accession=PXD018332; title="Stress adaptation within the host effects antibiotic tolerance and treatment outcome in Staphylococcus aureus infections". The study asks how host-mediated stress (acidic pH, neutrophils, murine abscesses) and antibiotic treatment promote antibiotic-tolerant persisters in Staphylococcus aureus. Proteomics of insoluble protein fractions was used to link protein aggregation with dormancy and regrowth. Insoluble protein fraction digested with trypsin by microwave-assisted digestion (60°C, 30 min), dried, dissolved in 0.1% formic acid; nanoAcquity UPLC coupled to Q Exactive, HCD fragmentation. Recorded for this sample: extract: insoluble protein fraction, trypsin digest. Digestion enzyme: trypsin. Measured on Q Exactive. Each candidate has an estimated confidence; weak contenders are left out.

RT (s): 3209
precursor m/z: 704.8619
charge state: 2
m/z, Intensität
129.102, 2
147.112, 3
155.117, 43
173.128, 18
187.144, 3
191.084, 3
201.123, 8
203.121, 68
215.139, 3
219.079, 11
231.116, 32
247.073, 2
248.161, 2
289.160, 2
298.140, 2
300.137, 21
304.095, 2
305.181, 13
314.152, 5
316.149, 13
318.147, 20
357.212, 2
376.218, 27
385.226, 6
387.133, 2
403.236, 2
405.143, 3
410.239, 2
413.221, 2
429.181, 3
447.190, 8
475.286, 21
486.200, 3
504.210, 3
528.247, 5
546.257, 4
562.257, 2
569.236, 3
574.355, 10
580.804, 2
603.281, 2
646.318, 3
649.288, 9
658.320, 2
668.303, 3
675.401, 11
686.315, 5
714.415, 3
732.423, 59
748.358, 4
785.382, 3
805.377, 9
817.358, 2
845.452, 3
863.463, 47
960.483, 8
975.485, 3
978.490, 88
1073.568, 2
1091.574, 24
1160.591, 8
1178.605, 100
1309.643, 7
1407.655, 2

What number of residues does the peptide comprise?
Peptide length = 14 residues.

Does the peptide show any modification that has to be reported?
The answer is no.

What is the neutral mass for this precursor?
It comes to 1407.709 Da, via (m/z − 1.00728) × 2.

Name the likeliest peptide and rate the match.
VMSLDMGTVVAGTK
Match probability: 0.99

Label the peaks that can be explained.
129.102 [y_1-H2O], 147.112 [y_1], 173.128 [int SL-CO], 191.084 [int MS-CO], 201.123 [int SL], 203.121 [a_2], 219.079 [int MS], 231.116 [b_2], 247.073 [int DM], 248.161 [y_2], 298.140 [int SLD-H2O], 300.137 [b_3-H2O], 304.095 [int DMG], 305.181 [y_3], 316.149 [int SLD], 318.147 [b_3], 357.212 [int GTVV], 376.218 [y_4], 405.143 [int DMGT], 413.221 [b_4-H2O], 447.190 [int MSLD], 475.286 [y_5], 528.247 [b_5-H2O], 546.257 [b_5], 574.355 [y_6], 580.804 [y_12-H2O 2+], 646.318 [y_13-H2O 2+], 675.401 [y_7], 714.415 [y_8-H2O], 732.423 [y_8], 817.358 [b_8-H2O], 845.452 [y_9-H2O], 863.463 [y_9], 960.483 [y_10-H2O], 978.490 [y_10], 1073.568 [y_11-H2O], 1091.574 [y_11], 1160.591 [y_12-H2O], 1178.605 [y_12], 1309.643 [y_13]

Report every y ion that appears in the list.
y1, y2, y3, y4, y5, y6, y7, y8, y9, y10, y11, y12 and y13.

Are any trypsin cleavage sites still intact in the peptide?
No missed cleavages.